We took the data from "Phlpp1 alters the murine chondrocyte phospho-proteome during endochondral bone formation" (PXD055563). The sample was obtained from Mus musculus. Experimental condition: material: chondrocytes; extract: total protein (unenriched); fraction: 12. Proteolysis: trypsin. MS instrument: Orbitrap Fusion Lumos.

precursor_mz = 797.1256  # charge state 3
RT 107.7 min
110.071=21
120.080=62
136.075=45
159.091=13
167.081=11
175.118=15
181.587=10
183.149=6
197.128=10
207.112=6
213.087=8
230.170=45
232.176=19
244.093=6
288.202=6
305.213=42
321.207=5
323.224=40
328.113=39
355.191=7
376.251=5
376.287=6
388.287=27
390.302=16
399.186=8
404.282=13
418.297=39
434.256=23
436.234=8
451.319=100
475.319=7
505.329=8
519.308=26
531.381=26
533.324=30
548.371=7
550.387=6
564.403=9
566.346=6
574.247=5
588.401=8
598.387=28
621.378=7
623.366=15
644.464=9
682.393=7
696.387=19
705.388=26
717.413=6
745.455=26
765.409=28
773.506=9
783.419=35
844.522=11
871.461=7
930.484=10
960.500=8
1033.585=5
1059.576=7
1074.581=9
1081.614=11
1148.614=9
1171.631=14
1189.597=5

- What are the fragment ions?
  m/z 159.091: Imm-W
m/z 305.213: cleaved tag
m/z 390.302: a1
m/z 418.297: b1
m/z 451.319: y1
m/z 531.381: b2
m/z 566.346: y2
m/z 621.378: y5++
m/z 623.366: y3
m/z 644.464: b3
m/z 773.506: b4
m/z 1033.585: b6
m/z 1148.614: b7

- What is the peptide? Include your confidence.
  [TMTpro]-LLIEMEDWK[TMTpro]GDK[TMTpro] (99%)